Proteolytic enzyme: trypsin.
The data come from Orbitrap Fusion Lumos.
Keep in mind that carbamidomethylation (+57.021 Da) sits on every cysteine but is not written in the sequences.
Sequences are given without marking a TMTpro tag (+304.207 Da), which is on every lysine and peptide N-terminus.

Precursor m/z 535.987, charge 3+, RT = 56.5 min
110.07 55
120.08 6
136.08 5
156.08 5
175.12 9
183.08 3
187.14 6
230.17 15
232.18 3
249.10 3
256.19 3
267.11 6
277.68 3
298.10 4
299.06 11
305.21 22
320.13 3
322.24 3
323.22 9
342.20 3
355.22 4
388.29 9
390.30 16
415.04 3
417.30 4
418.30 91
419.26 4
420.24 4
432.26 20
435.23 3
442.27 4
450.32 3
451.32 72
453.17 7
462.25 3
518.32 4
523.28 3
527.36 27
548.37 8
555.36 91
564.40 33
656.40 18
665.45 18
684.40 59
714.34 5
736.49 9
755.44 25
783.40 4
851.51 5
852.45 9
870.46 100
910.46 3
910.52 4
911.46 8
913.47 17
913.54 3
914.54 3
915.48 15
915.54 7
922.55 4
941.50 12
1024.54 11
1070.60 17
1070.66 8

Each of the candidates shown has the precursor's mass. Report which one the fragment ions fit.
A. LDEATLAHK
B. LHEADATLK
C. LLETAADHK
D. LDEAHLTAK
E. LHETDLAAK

Candidate B. Matched b and y ions: 2 for A, 12 for B, 2 for C, 4 for D and 5 for E.

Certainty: almost certain, 99%
Interpreted peaks: imm. H 110.07; int. HE-H2O 249.10; int. HE 267.11; tag ion 305.21; a1 390.30; b1 418.30; y1 451.32; int. HEAD 453.17; b6-H2O++ 462.25; a2 527.36; b2 555.36; y2 564.40; a3 656.40; y3 665.45; b3 684.40; y4 736.49; b4 755.44; y5 851.51; b5-H2O 852.45; b5 870.46; y6 922.55; b6 941.50; b7-H2O 1024.54